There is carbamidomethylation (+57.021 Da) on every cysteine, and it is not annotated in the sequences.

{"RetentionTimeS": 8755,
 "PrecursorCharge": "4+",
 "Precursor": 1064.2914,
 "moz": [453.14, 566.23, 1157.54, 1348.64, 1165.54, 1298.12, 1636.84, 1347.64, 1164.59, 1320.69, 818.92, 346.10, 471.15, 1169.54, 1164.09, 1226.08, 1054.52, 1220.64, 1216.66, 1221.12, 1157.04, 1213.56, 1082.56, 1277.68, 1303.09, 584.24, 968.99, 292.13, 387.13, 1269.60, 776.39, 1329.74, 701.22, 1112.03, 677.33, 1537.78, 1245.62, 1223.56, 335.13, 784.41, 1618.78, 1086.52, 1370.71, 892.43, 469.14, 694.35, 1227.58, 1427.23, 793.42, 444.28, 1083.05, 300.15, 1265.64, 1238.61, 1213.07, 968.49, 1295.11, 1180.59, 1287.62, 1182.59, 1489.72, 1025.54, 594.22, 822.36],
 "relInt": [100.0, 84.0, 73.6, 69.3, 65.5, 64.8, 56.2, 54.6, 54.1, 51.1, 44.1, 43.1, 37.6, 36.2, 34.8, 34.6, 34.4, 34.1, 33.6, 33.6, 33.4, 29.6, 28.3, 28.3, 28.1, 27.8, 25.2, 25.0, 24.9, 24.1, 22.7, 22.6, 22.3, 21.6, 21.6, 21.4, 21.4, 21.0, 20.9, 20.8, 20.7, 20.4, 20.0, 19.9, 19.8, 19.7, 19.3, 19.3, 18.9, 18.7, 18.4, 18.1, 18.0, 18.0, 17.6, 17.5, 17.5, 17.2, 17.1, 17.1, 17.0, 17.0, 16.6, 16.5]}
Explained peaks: internal-AGY 292.13 | internal-LDA 300.15 | internal-YGN 335.13 | b6-NH3 677.33 | b6 694.35 | y21³⁺ 776.39 | y7 784.41 | b7 793.42 | y15²⁺ 818.92 | y18²⁺ 968.49 | y18²⁺+i 968.99 | y20²⁺ 1082.56 | y21²⁺ 1164.09 | y21²⁺+i 1164.59 | y22²⁺ 1220.64 | b12 1238.61 | y24²⁺ 1320.69 | y26²⁺ 1427.23 | y15 1636.84
Matches:
  VYGNFLVSTEAGYNVSLLYDLDALPANKDEVVHQAGMLK (prob. 0.90)
Chemical formula: C192H297N47O60S
Intensity explained: 28%
Bond coverage: 11 of 38
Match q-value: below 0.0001
Observed mass: 4253.136 Da

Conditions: The biological source of the sample is Sparus aurata. The sample: material: skin mucus; treatment: hypoxia. The peptides result from digestion with trypsin. For these measurements the instrument was Q Exactive.